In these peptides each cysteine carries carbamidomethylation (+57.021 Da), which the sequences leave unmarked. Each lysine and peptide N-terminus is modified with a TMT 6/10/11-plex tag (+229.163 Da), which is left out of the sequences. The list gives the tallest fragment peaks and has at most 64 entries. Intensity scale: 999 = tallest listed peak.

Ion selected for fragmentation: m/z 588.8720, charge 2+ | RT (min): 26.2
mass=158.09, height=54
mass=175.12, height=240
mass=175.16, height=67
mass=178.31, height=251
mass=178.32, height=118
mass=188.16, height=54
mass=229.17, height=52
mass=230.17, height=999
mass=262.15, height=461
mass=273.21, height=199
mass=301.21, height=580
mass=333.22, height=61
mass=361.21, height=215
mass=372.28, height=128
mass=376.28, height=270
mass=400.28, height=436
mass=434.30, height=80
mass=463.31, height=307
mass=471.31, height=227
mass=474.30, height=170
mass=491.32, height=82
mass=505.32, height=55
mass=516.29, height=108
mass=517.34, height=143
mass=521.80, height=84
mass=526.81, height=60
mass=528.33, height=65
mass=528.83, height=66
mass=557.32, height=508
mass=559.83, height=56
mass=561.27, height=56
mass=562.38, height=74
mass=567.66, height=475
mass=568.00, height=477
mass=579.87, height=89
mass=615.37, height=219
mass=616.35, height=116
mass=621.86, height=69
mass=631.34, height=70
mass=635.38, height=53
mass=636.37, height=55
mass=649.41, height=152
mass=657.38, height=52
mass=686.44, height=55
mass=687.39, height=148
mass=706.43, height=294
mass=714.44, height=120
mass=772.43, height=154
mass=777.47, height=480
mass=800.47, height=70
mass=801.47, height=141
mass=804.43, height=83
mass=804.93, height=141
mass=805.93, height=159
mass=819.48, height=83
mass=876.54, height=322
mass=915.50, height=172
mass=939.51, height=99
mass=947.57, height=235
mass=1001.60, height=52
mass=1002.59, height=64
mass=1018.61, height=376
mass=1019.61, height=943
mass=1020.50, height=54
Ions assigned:
intact tag: 230.17
b1: 301.21
y6: 777.47
b2: 400.28
y7: 876.54
y2: 463.31
y5: 706.43
y1: 376.28
b3: 471.31
b5: 615.37
a1: 273.21
y4: 649.41
b7: 801.47
a2: 372.28
b6: 714.44
precursor-H2O²⁺: 579.87
y3: 562.38
b4: 528.33
a6: 686.44
Candidate: AVAGSVSK
Estimated confidence: 0.99
Other candidates: none found
PTMs: only the fixed ones
Formula: C46[13C]8H95N11[15N]2O15
Matched intensity: 42%
Order not fixed by the main ion series: none

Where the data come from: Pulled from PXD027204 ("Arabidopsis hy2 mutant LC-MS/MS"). Taxon: Arabidopsis thaliana. Experimental condition: strain: Col-4; material: seedlings; genotype: wild type; medium: half-strength Murashige and Skoog, 1% sucrose, agar; fraction: 5. Proteins were subjected to digestion with trypsin. How were the spectra acquired? On Orbitrap Fusion Lumos, using HCD.